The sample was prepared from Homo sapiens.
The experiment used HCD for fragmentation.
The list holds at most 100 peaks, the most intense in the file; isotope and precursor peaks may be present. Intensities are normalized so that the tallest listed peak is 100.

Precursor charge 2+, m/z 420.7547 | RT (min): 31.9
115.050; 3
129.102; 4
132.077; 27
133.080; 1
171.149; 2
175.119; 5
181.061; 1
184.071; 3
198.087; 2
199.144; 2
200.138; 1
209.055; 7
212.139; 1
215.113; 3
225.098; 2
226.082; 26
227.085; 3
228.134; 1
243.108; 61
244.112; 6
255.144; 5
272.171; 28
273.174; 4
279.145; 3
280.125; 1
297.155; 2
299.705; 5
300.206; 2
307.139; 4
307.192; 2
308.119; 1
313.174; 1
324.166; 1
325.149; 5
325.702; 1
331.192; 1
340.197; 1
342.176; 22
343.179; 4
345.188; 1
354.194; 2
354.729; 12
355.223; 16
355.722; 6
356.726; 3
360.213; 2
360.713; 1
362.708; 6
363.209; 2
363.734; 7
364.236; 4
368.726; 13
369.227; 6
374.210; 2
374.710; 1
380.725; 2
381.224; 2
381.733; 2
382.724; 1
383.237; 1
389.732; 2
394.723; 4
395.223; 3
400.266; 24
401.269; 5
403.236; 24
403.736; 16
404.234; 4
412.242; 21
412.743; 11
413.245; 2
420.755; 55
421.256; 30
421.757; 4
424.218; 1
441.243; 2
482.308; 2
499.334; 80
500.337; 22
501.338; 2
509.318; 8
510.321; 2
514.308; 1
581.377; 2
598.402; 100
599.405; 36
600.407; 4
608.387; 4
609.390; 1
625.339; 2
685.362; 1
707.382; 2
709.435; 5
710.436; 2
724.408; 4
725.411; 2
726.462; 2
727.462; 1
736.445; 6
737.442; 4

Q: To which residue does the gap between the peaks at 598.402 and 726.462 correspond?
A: The step is 128.060; glutamine (Q) has residue mass 128.059 and matches it.

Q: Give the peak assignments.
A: 171.149 int. VV-CO, 175.119 y1, 199.144 int. VV, 200.138 int. QV-CO, 215.113 a2, 225.098 b2-H2O, 226.082 b2-NH3, 227.085 b2-NH3 13C, 228.134 int. QV, 243.108 b2, 244.112 b2 13C, 255.144 y2-NH3, 272.171 y2, 273.174 y2 13C, 299.705 y5²⁺, 300.206 y5²⁺ 13C, 324.166 b3-H2O, 325.149 b3-NH3, 342.176 b3, 343.179 b3 13C, 355.223 y6-NH3²⁺, 355.722 y6-NH3²⁺ 13C, 363.734 y6²⁺, 364.236 y6²⁺ 13C, 383.237 y3-NH3, 400.266 y3, 401.269 y3 13C, 412.242 p-NH3²⁺, 412.743 p-NH3²⁺ 13C, 413.245 p-NH3²⁺ 13C2, 420.755 p²⁺, 421.256 p²⁺ 13C, 421.757 p²⁺ 13C2, 424.218 b4-NH3, 441.243 b4, 482.308 y4-NH3, 499.334 y4, 500.337 y4 13C, 501.338 y4 13C2, 581.377 y5-NH3, 598.402 y5, 599.405 y5 13C, 600.407 y5 13C2, 709.435 y6-NH3, 710.436 y6-NH3 13C, 726.462 y6, 727.462 y6 13C

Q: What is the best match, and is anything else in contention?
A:
1. NQVVKPR | very strong

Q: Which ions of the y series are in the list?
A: y1, y2, y3, y4, y5 and y6.

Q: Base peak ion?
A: m/z 598.402: y5, the last 5 residues (VVKPR), charge 1+.